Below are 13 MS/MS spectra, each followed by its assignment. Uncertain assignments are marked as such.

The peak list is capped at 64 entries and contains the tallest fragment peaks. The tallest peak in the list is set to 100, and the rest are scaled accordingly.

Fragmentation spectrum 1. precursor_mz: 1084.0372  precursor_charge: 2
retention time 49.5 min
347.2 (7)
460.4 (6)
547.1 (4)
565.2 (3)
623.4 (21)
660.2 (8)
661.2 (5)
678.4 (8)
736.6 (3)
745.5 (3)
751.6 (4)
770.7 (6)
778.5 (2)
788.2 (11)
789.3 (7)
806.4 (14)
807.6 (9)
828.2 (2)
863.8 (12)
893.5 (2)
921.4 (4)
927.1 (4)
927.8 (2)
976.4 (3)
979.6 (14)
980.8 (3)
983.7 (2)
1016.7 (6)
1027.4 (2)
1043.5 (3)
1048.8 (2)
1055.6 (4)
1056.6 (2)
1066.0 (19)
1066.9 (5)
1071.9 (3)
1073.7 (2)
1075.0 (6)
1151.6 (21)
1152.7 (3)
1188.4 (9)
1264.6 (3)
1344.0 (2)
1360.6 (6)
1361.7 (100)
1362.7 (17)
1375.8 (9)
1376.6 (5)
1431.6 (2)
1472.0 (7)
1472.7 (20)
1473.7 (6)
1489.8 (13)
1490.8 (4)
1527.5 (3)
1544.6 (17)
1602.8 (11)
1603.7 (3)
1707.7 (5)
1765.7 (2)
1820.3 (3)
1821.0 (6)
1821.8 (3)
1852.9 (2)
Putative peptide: SQVSYIQPLGN[Deamidated]GDAIYIGDR
How sure: 0.99
Not ruled out: n/a
PTMs: deamidation on N11
Assignments:
1361.7: y13
623.4: y5
1151.6: y11
1472.7: y14-NH3
1544.6: b15
1362.7: y13 iso1
806.4: b7
979.6: y9
1489.8: y14
1602.8: y15
788.2: b7-H2O
1188.4: b11
678.4: b6
347.2: y3
1016.7: b9
460.4: y4
1473.7: y14-NH3 iso1
1821.0: b17
1360.6: b13
1075.0: precursor-H2O 2+
1707.7: b16
927.1: y17 2+
1055.6: b10-H2O
1490.8: y14 iso1
1821.8: b17 iso1
736.6: y6
745.5: y14 2+
1264.6: y12
1152.7: y11 iso1
1603.7: y15 iso1
565.2: b5
1852.9: y17
778.5: a7
1431.6: b14
1073.7: b10

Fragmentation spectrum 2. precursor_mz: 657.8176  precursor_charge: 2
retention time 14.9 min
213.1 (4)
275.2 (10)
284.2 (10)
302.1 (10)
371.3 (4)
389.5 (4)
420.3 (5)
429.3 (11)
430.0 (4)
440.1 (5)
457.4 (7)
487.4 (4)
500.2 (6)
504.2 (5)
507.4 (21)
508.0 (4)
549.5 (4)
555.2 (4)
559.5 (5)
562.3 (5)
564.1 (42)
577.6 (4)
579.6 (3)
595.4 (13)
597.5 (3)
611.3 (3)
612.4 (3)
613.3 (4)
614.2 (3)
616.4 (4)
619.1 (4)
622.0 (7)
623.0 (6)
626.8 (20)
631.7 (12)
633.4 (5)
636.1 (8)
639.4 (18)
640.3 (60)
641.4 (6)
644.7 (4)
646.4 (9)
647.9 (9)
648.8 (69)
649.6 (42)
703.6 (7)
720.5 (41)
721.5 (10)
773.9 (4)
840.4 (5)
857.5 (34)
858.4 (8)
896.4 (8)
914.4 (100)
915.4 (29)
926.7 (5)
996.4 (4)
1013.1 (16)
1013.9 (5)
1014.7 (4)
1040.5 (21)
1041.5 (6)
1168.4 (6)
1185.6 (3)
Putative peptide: TSLVGHSEN[Deamidated]NGAK
How sure: 0.55
Not ruled out: TSLVGHSENN[Deamidated]GAK (prob. 0.45)
Assignments (top candidate):
914.4: y9
648.8: precursor-H2O 2+
564.1: y11 2+
720.5: y7
857.5: y8
915.4: y9 iso1
507.4: y10 2+
1040.5: b10
595.4: b6
429.3: y8 2+
302.1: b3
721.5: y7 iso1
275.2: y3
284.2: b3-H2O
858.4: y8 iso1
896.4: y9-H2O
1041.5: b10 iso1
840.4: y8-NH3
926.7: b9
633.4: y6
504.2: y5
487.4: y5-NH3
616.4: y6-NH3
371.3: y4-H2O

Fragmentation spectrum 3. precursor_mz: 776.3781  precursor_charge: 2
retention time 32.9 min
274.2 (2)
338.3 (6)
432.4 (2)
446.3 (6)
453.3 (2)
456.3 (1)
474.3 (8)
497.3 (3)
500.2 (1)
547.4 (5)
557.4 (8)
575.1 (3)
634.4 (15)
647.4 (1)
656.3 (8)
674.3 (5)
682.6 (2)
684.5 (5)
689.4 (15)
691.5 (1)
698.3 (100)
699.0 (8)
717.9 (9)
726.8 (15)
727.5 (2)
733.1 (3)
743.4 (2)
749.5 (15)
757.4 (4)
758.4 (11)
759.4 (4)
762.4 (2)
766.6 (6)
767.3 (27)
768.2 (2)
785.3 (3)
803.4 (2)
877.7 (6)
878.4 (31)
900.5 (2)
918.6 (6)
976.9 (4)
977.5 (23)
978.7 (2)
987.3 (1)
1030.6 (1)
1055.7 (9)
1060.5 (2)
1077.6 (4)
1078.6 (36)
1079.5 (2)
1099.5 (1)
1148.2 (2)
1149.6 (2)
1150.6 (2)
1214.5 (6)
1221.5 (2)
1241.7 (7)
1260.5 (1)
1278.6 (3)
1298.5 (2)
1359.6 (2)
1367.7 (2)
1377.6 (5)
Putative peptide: VGPGYTVQ[Deamidated]DSC[Carbamidomethyl]IVR
How sure: 0.99
Not ruled out: n/a
PTMs: deamidation on Q8 and carbamidomethylation on C11
Assignments:
698.3: y12 2+
1078.6: y9
878.4: y7
767.3: precursor-H2O 2+
977.5: y8
689.4: y12-H2O 2+
749.5: y6
726.8: y13 2+
634.4: y5
717.9: y13-H2O 2+
557.4: b6-H2O
474.3: b5
1241.7: y10
446.3: a5
918.6: b9
674.3: b7
1278.6: b12
274.2: y2
803.4: b8
978.7: y8 iso1
900.5: b9-H2O
1359.6: b13-H2O
1079.5: y9 iso1

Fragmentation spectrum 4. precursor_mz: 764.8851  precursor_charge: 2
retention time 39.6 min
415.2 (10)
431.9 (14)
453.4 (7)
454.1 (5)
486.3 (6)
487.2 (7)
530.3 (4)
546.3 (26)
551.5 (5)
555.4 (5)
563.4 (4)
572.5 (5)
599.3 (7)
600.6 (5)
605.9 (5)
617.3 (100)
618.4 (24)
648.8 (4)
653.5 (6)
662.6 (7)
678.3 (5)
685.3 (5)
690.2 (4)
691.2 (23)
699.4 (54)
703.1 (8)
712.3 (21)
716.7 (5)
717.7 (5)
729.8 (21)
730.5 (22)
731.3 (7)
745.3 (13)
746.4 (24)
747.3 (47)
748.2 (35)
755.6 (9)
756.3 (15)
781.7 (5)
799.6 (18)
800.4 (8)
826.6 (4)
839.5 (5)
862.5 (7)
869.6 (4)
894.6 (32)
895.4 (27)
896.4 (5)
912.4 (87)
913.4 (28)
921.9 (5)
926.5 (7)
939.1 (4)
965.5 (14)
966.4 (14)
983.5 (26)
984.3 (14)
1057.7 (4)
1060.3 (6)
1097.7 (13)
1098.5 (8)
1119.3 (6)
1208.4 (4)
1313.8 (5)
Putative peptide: NTPGTTNLIANN[Deamidated]GQL
How sure: 0.60
Not ruled out: NTPGTTNLIANNGQ[Deamidated]L (prob. 0.25)
Assignments (top candidate):
617.3: y6
912.4: b9
894.6: b9-H2O
913.4: b9 iso1
983.5: b10
546.3: y5
618.4: y6 iso1
730.5: y7
799.6: b8
984.3: b10 iso1
966.4: b10-NH3
965.5: b10-H2O
1097.7: b11
415.2: y4-NH3
800.4: b8 iso1
1098.5: b11 iso1
599.3: y6-H2O
731.3: y7 iso1
453.4: b5-H2O
572.5: b6
555.4: b6-NH3
1313.8: y13

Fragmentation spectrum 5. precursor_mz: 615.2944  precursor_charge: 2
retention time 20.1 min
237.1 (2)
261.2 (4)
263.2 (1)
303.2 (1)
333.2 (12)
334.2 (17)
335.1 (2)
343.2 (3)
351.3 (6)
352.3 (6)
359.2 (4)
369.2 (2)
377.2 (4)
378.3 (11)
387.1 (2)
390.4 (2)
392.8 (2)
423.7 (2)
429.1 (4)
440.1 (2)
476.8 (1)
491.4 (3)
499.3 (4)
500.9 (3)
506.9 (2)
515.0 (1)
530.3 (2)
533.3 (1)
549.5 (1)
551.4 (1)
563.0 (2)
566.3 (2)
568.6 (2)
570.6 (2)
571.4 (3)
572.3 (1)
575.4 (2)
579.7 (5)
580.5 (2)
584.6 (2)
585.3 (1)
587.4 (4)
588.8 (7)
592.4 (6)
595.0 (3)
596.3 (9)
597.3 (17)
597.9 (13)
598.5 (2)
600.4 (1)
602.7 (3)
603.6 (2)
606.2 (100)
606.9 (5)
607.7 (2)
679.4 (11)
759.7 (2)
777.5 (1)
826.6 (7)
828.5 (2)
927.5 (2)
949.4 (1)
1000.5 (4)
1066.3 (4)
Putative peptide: QTC[Propionamide]FSTTSGVK
How sure: 0.75
Not ruled out: other (prob. 0.25)
Assignments:
606.2: precursor-H2O 2+
679.4: y7
826.6: y8
592.4: y6
1000.5: y9
500.9: y9 2+
491.4: y5
575.4: y6-NH3

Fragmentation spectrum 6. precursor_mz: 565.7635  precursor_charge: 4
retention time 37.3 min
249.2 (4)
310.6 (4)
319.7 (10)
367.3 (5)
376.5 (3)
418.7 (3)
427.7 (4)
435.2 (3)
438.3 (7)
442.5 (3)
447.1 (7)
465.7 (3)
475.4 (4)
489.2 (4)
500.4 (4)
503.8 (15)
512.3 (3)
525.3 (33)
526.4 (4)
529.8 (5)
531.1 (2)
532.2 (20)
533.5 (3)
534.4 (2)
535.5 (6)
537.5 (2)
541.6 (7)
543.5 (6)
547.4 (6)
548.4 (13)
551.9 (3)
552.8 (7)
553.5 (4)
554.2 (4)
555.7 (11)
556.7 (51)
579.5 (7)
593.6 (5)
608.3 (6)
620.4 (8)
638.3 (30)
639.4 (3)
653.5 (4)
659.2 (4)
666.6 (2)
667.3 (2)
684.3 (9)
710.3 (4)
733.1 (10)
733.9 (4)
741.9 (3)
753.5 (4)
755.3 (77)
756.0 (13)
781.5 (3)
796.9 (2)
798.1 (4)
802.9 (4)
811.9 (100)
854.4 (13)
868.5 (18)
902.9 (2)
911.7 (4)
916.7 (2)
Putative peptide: FHYISEGDRC[Carbamidomethyl]Q[Deamidated]DILSYQK
How sure: 0.65
Not ruled out: FHYISEGDR[Deamidated]C[Carbamidomethyl]QDILSYQK (prob. 0.05); other (prob. 0.30)
Assignments (top candidate):
811.9: b13 2+
755.3: b12 2+
525.3: y4
638.3: y5
868.5: b14 2+
319.7: y5 2+
438.3: y3
526.4: y4 iso1
639.4: y5 iso1

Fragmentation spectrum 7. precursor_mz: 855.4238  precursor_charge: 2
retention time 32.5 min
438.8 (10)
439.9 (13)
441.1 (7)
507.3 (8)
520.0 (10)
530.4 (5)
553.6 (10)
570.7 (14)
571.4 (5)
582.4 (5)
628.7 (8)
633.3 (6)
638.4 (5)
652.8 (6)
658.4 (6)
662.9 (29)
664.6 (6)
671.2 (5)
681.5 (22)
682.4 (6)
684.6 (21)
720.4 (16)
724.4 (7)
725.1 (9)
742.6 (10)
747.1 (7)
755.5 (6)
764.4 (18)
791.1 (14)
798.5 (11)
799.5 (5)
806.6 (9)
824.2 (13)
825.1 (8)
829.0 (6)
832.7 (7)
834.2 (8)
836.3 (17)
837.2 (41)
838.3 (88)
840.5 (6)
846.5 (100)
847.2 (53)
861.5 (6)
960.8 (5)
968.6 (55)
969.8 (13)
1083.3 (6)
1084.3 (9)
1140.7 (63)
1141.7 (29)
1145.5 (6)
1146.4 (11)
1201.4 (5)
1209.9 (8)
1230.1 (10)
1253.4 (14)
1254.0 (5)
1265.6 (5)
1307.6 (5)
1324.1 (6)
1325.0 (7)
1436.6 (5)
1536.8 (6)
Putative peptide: QAAN[Deamidated]AIGDIGNHC[Carbamidomethyl]IVR
How sure: 0.70
Not ruled out: Q[Deamidated]AANAIGDIGNHC[Carbamidomethyl]IVR (prob. 0.25)
Source protein: Carboxylic ester hydrolase (BN1708_010255, A0A0G4KPQ8)
Position in protein: 384-399
Assignments (top candidate):
846.5: precursor-H2O 2+
1140.7: y10
968.6: y8
1141.7: y10 iso1
684.6: y5
720.4: y13 2+
798.5: y6
742.6: b8
724.4: b8-H2O
1145.5: b12-H2O
530.4: y4-NH3
1307.6: y12-NH3
799.5: y6 iso1

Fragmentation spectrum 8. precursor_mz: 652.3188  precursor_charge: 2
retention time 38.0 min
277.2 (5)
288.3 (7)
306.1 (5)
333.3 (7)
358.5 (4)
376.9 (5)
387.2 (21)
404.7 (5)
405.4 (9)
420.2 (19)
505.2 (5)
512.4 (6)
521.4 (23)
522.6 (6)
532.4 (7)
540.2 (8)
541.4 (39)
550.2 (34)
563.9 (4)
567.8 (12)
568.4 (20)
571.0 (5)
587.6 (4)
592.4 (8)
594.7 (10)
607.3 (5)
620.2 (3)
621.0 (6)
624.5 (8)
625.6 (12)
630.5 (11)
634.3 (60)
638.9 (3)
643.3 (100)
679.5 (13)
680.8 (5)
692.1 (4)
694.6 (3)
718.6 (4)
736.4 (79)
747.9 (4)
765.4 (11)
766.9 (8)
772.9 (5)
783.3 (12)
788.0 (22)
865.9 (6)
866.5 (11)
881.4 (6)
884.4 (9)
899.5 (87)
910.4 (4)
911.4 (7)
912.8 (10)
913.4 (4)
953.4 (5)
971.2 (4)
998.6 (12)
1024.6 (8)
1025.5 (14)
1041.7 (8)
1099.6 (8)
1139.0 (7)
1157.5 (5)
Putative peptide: GFTVYGSATSWK
How sure: 0.99
Not ruled out: n/a
PTMs: none
Assignments:
643.3: precursor-H2O 2+
899.5: y8
736.4: y7
541.4: y10-H2O 2+
550.2: y10 2+
521.4: y4
387.2: b4-H2O
568.4: b5
420.2: y3
679.5: y6
998.6: y9
866.5: b9-H2O
765.4: b8-H2O
884.4: b9
405.4: b4
1099.6: y10
592.4: y5
288.3: b3-H2O
333.3: y2
881.4: y8-H2O
1157.5: b11
607.3: b6-H2O
306.1: b3

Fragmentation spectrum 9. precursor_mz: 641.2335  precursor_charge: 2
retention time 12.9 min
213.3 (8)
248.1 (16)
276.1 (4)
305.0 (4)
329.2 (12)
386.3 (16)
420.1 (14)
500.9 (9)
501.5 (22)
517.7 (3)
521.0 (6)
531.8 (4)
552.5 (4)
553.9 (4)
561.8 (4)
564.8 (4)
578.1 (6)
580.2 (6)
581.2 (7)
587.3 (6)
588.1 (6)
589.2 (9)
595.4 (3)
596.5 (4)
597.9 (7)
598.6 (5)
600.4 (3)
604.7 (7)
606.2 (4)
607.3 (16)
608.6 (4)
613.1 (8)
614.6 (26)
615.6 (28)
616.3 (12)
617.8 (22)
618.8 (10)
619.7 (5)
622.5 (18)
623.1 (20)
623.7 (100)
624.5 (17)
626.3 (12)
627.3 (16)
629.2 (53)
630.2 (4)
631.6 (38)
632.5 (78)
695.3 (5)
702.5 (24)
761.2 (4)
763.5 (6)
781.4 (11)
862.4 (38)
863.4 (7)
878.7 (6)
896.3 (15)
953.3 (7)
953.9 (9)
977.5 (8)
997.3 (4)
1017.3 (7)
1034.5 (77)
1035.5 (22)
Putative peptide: SC[Carbamidomethyl]GDC[Carbamidomethyl]SNN[Deamidated]GGPR
How sure: 0.99
Not ruled out: n/a
PTMs: carbamidomethylation on C2, carbamidomethylation on C5 and deamidation on N8
Assignments:
632.5: precursor-H2O 2+
1034.5: y10
862.4: y8
702.5: y7
1035.5: y10 iso1
501.5: y5
386.3: y4
248.1: b2
896.3: b8
420.1: b4
329.2: y3
781.4: b7
977.5: y9
597.9: y11 2+
863.4: y8 iso1
953.3: b9
580.2: b5
517.7: y10 2+

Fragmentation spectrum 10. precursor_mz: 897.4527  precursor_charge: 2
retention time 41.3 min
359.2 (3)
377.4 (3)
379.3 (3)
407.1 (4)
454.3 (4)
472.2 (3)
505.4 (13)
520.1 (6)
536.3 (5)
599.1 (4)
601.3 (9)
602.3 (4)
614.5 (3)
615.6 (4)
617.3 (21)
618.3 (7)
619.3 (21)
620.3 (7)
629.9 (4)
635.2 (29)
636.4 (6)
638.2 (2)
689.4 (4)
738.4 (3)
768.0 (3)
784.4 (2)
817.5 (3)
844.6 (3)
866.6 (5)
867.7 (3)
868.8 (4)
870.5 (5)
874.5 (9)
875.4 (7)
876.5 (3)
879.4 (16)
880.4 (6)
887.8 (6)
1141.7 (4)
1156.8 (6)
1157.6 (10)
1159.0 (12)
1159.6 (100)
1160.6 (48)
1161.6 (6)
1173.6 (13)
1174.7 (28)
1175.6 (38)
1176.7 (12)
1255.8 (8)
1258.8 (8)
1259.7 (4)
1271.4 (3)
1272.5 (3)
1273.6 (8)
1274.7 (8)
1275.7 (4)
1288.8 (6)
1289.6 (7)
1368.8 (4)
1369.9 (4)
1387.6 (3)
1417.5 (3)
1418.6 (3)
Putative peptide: GSDFLVP[Oxidation]TSGQALGATTR
How sure: 0.70
Not ruled out: other (prob. 0.30)
Assignments:
1159.6: b12-NH3
1160.6: b12-NH3 iso1
1175.6: y12
619.3: b6
505.4: y5
1176.7: y12 iso1
1157.6: y12-H2O
601.3: b6-H2O or y6-NH3
874.5: y9
1274.7: y13
620.3: b6 iso1
618.3: y6
1289.6: b13
520.1: b5
1275.7: y13 iso1
407.1: b4
689.4: y7
1272.5: b13-NH3
817.5: y8
768.0: y15 2+
359.2: y3-H2O

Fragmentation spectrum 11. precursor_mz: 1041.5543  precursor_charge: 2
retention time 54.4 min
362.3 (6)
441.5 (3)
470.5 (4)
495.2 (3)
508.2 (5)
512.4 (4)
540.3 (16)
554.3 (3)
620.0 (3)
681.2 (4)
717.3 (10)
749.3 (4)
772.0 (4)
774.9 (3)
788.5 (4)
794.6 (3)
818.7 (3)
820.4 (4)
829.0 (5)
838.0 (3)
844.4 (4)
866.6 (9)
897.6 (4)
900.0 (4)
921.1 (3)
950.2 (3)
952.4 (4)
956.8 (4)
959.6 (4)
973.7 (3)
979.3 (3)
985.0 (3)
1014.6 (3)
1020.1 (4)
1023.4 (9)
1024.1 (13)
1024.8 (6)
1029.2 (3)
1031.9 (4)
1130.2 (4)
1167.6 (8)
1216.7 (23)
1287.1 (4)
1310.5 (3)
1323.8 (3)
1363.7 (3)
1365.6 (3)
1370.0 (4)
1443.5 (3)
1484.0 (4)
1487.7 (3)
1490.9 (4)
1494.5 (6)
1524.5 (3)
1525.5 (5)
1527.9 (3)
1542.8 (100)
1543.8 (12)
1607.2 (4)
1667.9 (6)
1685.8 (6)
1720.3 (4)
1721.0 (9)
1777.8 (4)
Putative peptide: VALLE[Methyl]PNDPSDVTEIIGTGK
How sure: 0.90
Not ruled out: n/a
PTMs: methylation on E5
Assignments:
1542.8: y15
1216.7: y12
540.3: b5
1543.8: y15 iso1
717.3: y7
1721.0: b16
866.6: b8
1685.8: y16
1667.9: y16-H2O
362.3: y4
772.0: y15 2+
900.0: y17 2+
1777.8: b17
512.4: a5
1014.6: y10-H2O
1365.6: b13

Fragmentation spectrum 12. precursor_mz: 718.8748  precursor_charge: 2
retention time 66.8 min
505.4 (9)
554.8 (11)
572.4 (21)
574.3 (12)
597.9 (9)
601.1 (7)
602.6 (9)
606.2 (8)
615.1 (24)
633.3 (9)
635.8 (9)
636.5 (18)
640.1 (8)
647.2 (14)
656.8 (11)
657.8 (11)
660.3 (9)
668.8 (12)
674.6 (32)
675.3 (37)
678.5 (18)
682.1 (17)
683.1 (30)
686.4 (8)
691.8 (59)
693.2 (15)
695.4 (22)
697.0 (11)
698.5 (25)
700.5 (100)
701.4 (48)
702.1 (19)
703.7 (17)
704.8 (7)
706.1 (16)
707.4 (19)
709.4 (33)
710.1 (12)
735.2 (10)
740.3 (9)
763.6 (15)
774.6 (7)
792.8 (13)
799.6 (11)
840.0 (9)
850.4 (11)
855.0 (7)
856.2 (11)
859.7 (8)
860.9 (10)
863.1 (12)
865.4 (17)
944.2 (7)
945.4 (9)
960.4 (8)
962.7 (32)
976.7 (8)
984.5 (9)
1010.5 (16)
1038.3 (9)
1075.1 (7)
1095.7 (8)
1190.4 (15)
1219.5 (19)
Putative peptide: no peptide assigned

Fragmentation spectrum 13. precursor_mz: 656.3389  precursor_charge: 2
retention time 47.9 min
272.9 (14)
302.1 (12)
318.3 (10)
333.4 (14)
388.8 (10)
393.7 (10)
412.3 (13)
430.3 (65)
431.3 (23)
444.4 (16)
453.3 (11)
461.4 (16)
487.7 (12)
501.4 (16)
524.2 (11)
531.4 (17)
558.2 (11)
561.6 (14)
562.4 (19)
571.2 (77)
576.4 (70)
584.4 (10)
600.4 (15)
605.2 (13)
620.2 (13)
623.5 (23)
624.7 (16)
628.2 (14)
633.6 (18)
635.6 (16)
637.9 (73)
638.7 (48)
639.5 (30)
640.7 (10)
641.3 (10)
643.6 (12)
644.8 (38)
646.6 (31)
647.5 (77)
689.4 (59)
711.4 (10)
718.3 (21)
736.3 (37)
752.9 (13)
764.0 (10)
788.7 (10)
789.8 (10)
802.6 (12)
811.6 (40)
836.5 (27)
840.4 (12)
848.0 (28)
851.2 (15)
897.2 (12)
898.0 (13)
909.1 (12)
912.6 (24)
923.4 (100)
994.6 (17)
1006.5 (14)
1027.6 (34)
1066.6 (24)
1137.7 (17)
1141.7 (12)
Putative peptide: VAFASFLN[Deamidated]QSAR
How sure: 0.95
Not ruled out: n/a
PTMs: deamidation on N8
Assignments:
923.4: y8
647.5: precursor-H2O 2+
571.2: y10 2+
576.4: y5
689.4: y6
736.3: b7
836.5: y7
1066.6: b10
623.5: b6
994.6: y9
1137.7: b11
461.4: y4
333.4: y3
1141.7: y10
558.2: y5-H2O
318.3: b3

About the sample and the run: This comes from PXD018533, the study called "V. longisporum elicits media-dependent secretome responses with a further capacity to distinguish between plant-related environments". organism=Verticillium longisporum. The study compares the secreted proteins (exoproteome) of the vascular plant pathogen Verticillium longisporum grown in different media, including non-plant media, pectin-rich simulated xylem medium and xylem sap extracted from Brassica napus. Pre-grown mycelium was shifted into each medium for four days, and supernatant proteins were analysed by gel-based label-free LC-MS/MS. Supernatant proteins precipitated with TCA/acetone, separated by 12% SDS-PAGE, lanes cut into ten slices, in-gel trypsin digestion; C18 PepMap nano-LC with LTQ Velos Pro MS/MS; Proteome Discoverer Sequest/Mascot search, spectral counting. Conditions of this sample: strain: Vl43; material: culture supernatant (exoproteome); medium: simulated xylem medium; time: 4 days in test medium after 4 days pre-culture. Cleavage enzyme: trypsin. Tandem mass spectra were obtained on LTQ Orbitrap Velos by means of CID fragmentation. Fragment masses are of low resolution, good to about 0.5 m/z.